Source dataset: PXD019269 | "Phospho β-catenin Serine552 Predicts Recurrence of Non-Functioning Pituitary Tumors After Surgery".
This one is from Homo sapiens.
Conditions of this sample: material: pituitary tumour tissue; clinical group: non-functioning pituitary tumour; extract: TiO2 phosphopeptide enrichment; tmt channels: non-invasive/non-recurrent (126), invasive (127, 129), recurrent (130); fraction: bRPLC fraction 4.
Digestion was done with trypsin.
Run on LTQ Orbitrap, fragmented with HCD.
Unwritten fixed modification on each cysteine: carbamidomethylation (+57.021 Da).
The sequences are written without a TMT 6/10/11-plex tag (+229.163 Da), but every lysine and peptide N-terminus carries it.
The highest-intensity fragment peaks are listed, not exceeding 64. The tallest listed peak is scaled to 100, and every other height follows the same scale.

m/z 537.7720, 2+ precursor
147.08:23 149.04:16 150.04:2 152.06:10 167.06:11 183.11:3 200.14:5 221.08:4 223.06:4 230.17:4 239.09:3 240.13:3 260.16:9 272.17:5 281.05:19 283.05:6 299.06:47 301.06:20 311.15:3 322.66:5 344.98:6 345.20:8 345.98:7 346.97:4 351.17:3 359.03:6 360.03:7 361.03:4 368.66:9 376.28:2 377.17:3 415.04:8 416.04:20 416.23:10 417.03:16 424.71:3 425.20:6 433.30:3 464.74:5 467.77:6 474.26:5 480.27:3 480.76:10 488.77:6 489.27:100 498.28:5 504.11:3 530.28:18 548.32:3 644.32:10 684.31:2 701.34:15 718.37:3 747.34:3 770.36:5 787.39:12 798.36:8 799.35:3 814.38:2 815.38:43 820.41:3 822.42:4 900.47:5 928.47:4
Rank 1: DANNGNLQ - 0.99
Mass error: -0.9 ppm
Share of listed intensity explained: 28%
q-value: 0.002
Protein: Lupus La protein (SSB, P05455)
Position in protein: 288-295
Organism: Homo sapiens
Precursor neutral mass: 1073.529 Da
Peaks accounted for:
147.08  y1
260.16  y2
345.20  b1
416.23  b2
530.28  b3
644.32  b4
701.34  b5
815.38  b6
928.47  b7
684.31  b5-NH3
798.36  b6-NH3
787.39  a6
900.47  a7
230.17  tag ion